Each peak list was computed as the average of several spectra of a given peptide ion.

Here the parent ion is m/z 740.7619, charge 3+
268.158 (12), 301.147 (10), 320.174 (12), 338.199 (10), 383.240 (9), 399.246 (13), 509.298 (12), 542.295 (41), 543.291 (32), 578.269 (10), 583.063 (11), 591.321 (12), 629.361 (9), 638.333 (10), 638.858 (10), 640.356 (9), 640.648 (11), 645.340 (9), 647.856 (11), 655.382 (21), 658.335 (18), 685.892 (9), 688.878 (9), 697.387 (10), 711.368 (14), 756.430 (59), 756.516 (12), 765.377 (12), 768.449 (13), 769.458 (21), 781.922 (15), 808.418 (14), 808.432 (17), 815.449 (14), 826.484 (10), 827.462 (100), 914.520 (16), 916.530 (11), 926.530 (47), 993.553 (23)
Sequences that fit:
1) ATLLGALQGPATSLVATLQAPAR 90%
Mods: none
Formula: C98H170N28O30
Monoisotopic mass: 2219.2638 Da
Order not shown by the fragments: A1-L4, G5-Q8, G9-A11, T12-L14, Q19-R23
Assigned peaks: b3-H2O (268.158), b4 (399.246), b6-H2O (509.298), y5 (542.295), y6 (655.382), y7 (756.430), b8 (768.449), y16-H2O^2 (781.922), b9-NH3 (808.432), y8 (827.462), y9 (926.530), b11 (993.553)

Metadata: The biological source of the sample is Zea mays. Note that fragmentation was by CID.